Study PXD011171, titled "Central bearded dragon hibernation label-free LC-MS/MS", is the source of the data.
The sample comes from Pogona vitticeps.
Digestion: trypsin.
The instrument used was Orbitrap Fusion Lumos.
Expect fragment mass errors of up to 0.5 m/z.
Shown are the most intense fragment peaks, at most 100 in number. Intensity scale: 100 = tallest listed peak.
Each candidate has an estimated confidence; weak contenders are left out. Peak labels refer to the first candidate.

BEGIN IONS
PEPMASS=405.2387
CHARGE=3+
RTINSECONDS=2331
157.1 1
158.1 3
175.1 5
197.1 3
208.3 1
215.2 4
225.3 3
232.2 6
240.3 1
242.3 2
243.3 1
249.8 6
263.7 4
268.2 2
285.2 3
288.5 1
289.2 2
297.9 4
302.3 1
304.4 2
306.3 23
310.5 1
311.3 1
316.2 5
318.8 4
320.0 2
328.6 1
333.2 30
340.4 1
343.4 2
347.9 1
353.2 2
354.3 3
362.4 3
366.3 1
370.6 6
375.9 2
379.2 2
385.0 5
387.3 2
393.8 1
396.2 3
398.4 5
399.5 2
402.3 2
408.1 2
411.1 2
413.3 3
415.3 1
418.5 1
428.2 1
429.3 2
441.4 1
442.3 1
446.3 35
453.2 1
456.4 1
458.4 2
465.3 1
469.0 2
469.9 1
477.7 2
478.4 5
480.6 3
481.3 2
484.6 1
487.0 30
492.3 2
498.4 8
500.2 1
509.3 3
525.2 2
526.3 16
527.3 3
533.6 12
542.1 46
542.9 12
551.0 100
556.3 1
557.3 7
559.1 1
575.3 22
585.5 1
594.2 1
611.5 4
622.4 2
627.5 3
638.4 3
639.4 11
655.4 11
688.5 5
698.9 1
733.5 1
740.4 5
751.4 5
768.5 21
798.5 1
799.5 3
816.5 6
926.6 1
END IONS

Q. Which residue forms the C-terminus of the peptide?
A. Arginine, i.e. R.

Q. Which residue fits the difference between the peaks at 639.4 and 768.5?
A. Delta = 129.1; match: glutamate (E) (residue mass 129.0).

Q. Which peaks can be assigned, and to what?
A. [(175.1, "y1"), (215.2, "y2-NH3"), (225.3, "b2-NH3"), (232.2, "y2"), (263.7, "b4++"), (316.2, "y3-NH3"), (333.2, "y3"), (398.4, "b3"), (399.5, "b3 iso1"), (446.3, "y4"), (487.0, "y8++"), (498.4, "a4"), (509.3, "b4-NH3"), (526.3, "b4"), (527.3, "b4 iso1"), (551.0, "y9++"), (557.3, "y5-H2O"), (575.3, "y5"), (622.4, "b5-NH3"), (639.4, "b5"), (688.5, "y6"), (768.5, "b6"), (816.5, "y7")]

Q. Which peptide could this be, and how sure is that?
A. IQRQLEITGR [99%]

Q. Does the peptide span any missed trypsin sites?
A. 1, located after R3.